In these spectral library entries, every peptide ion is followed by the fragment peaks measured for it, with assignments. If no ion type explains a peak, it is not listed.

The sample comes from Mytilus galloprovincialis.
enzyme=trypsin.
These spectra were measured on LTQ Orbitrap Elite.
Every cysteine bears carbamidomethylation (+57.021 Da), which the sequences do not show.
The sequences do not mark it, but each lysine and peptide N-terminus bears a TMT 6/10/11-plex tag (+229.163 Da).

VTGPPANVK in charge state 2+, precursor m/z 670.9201
230.1701 <1000> [whole tag] 283.1406 <27> [internal PAN] 301.2437 <304> [a1] 323.1713 <31> [internal GPPA] 329.2386 <287> [b1]
376.2766 <205> [y1] 380.1940 <58> [internal PPAN] 402.2927 <31> [a2] 427.7695 <32> [y6²⁺] 430.2863 <131> [b2]
459.3142 <33> [a3] 475.3449 <81> [y2] 487.3079 <253> [b3] 584.3660 <31> [b4] 589.3875 <116> [y3]
660.4218 <40> [y4] 724.4576 <42> [a6] 752.4517 <43> [b6] 757.4797 <126> [y5] 854.5283 <158> [y6]
866.4952 <80> [b7] 911.5473 <97> [y7] 1012.5914 <54> [y8]
Confidence: very high

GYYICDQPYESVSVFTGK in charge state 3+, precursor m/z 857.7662
120.0806 <182> [immonium F] 133.0430 <117> [immonium C(cam)] 136.0754 <140> [immonium Y] 230.1702 <1000> [whole tag] 376.2761 <386> [y1]
433.2963 <184> [y2] 450.2569 <162> [b2] 534.3457 <245> [y3] 613.3181 <621> [b3] 681.4124 <376> [y4]
726.4003 <679> [b4] 849.5043 <167> [y6-H2O] 867.5084 <167> [y6] 1001.4581 <643> [b6] 1129.5057 <305> [b7]
Confidence: very high

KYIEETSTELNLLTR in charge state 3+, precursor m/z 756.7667
136.0757 <88> [immonium Y] 158.0925 <98> [y1-NH3] 175.1190 <574> [y1] 230.1703 <1000> [whole tag] 259.1413 <67> [y2-NH3]
375.7505 <77> [b2²⁺] 502.3359 <73> [y4] 587.4301 <99> [b1] 616.3776 <106> [y5] 655.3760 <68> [b7²⁺]
722.4932 <197> [a2] 729.4618 <127> [y6] 761.4139 <79> [b9-H2O²⁺] 826.9629 <64> [b10²⁺] 858.4997 <105> [y7]
959.5525 <149> [y8] 992.6201 <132> [b4] 1046.5854 <248> [y9] 1121.6628 <99> [b5] 1147.6356 <145> [y10]
1392.7814 <118> [b8-H2O] 1539.8297 <164> [b9]
Confidence: very high

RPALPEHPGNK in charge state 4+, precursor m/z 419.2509
110.0712 <1000> [immonium H] 230.1701 <704> [whole tag] 322.7007 <48> [y4²⁺] 334.2262 <75> [b4²⁺] 376.2759 <436> [y1]
382.7522 <82> [b5²⁺] 473.2932 <41> [y2-NH3] 490.3174 <119> [y2] 537.3352 <52> [b3-NH3] 547.3398 <583> [y3]
639.4482 <240> [a4] 644.3939 <160> [y4] 650.4170 <90> [b4-NH3] 667.4425 <44> [b4] 865.5451 <793> [a6]
893.5348 <360> [b6]
Confidence: very high